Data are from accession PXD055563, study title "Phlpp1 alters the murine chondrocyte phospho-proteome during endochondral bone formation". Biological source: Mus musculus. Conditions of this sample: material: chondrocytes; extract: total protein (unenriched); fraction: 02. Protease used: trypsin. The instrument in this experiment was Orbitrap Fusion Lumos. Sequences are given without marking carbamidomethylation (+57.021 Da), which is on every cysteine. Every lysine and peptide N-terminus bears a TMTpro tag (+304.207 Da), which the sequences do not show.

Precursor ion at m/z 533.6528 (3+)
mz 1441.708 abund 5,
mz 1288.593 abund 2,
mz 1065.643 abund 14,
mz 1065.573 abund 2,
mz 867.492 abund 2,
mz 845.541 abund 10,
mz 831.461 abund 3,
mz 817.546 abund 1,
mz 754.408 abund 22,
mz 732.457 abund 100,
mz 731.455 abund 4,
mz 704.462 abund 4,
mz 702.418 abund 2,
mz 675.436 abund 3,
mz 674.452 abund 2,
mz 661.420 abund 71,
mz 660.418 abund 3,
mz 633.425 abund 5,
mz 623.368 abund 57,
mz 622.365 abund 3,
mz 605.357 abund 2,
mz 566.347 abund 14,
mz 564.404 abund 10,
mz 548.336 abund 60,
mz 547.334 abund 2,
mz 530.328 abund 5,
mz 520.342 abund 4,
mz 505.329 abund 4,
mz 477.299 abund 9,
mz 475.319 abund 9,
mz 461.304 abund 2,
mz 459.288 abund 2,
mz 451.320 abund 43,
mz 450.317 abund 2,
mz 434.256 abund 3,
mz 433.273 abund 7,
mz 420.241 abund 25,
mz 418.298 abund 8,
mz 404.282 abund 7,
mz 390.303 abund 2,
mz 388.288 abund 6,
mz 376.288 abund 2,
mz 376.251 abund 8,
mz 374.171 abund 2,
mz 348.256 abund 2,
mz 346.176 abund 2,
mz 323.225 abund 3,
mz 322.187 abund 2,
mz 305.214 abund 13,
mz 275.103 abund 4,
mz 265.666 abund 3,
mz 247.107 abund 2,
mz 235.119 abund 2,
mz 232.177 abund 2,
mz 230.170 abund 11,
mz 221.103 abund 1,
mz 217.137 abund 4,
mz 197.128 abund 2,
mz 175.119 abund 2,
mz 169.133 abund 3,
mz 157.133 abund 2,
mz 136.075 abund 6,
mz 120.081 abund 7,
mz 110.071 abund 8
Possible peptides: {"ATALAIMGDK": "99%"}
PTMs: only the fixed ones
Elemental formula: C58[13C]14H125N13[15N]4O20S
Monoisotopic mass: 1597.9359 Da
Error: +0.4 ppm
Bond coverage: 9 of 9
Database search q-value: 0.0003
Protein match: Prolow-density lipoprotein receptor-related protein 1 (Lrp1, Q91ZX7)
Observed mass: 1597.937 Da
Stretches of unproven order: none
Peak assignments:
ion	m/z
y1	451.320
y2	566.347
y3	623.368
y4	754.408
y5	867.492
b1	376.251
b2	477.299
b3	548.336
b4	661.420
b5	732.457
b6	845.541
y3-18	605.357
b2-18	459.288
b3-18	530.328
a1	348.256
a3	520.342
a4	633.425
a5	704.462
a6	817.546
whole tag	305.214